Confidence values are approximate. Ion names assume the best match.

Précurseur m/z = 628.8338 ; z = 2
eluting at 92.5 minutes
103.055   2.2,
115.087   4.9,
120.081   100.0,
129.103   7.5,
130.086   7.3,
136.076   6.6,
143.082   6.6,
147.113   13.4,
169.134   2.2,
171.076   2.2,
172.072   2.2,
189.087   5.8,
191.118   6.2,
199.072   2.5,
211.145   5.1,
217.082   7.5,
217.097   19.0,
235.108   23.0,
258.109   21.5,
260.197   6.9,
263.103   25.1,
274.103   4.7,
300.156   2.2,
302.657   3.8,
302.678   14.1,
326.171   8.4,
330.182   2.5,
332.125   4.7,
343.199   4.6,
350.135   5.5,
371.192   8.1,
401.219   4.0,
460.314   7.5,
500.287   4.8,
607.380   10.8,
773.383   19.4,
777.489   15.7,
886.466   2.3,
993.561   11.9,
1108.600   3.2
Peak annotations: 147.113 (y1), 773.383 (y6), 886.466 (y7), 143.082 (b2), 258.109 (b3), 371.192 (b4), 129.103 (y1-H2O), 130.086 (y1-NH3), 115.087 (a2), 343.199 (a4), 300.156 (int(ADL)), 326.171 (int(PID))
Best candidate: AADLLPIDWDK
ID confidence: 99%
Chemical formula: C58H89N13O18
Monoisotopic mass: 1255.6449 Da
Explained intensity: 25%
Backbone bonds with an ion: 5 of 10
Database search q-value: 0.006
Measured neutral mass: 1255.653 Da

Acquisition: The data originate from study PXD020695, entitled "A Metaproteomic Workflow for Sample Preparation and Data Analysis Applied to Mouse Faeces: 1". Recorded for this sample: organism: mouse gut metagenome; material: faeces. Enzyme: trypsin. Instrument: Q Exactive HF; fragmentation: HCD.